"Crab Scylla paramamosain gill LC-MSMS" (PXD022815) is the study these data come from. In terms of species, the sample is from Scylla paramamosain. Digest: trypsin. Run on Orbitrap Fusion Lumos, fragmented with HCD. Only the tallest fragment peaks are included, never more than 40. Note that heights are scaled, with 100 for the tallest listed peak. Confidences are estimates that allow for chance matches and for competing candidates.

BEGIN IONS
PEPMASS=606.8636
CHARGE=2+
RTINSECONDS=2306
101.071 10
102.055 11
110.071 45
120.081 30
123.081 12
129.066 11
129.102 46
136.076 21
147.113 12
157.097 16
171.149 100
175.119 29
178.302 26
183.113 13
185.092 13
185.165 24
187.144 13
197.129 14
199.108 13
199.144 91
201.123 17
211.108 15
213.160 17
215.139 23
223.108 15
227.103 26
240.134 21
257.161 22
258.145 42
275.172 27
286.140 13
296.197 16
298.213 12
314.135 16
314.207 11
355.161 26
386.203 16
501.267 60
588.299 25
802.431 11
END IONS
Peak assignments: imm. Q at 101.071, imm. E at 102.055, y1-H2O at 129.102, y1 at 147.113, internal SP-CO at 157.097, a2 at 171.149, internal IS-H2O at 183.113, internal SP at 185.092, internal VL-CO at 185.165, internal LT-CO at 187.144, internal LT-H2O at 197.129, internal PE-CO at 199.108, b2 at 199.144, internal IS at 201.123, internal VL at 213.160, internal LT at 215.139, internal PE at 227.103, y2-H2O at 257.161, y2-NH3 at 258.145, y2 at 275.172, y5-NH3(2+) at 286.140, internal VLT-H2O at 296.197, b3 at 298.213, internal SPE at 314.135, internal VLT at 314.207, internal PEQ at 355.161, y3-H2O at 386.203, y4 at 501.267, y5 at 588.299, y7 at 802.431
Best match: VVVLTISPEQK (99%)
Calculated mass: 1211.7125 Da
Mass error: +0.1 ppm
Backbone bonds with an ion: 7 of 10
Measured neutral mass: 1211.713 Da
Stretches of unproven order: T5-I6, P8-E9